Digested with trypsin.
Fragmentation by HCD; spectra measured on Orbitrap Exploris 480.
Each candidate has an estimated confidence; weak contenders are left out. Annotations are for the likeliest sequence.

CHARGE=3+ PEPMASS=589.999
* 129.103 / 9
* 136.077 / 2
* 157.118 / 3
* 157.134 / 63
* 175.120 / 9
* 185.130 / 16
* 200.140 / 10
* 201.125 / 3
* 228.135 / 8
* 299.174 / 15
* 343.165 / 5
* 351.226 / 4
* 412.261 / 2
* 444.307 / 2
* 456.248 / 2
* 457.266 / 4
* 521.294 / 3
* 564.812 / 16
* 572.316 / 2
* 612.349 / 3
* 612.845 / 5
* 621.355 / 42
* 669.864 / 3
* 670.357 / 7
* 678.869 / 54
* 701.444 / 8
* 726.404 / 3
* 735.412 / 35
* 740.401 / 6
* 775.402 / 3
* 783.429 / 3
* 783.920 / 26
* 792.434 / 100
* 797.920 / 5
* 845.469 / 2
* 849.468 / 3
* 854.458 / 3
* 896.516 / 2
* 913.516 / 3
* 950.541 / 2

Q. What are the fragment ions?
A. 175.120 = y1, 444.307 = y3, 701.444 = y5, 351.226 = y5 2+, 457.266 = y7 2+, 521.294 = y8 2+, 564.812 = y9 2+, 621.355 = y10 2+, 678.869 = y11 2+, 735.412 = y12 2+, 792.434 = y13 2+, 185.130 = b2, 299.174 = b3, 412.261 = b4, 612.349 = y10-H2O 2+, 612.845 = y10-NH3 2+, 669.864 = y11-H2O 2+, 670.357 = y11-NH3 2+, 726.404 = y12-H2O 2+, 783.429 = y13-H2O 2+, 783.920 = y13-NH3 2+, 157.134 = a2, 200.140 = int(IN-CO), 201.125 = int(LS), 228.135 = int(IN), 343.165 = int(NLD), 456.248 = int(INLD)

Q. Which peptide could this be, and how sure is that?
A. AINLDLSQPDKELRR
Probability: 0.99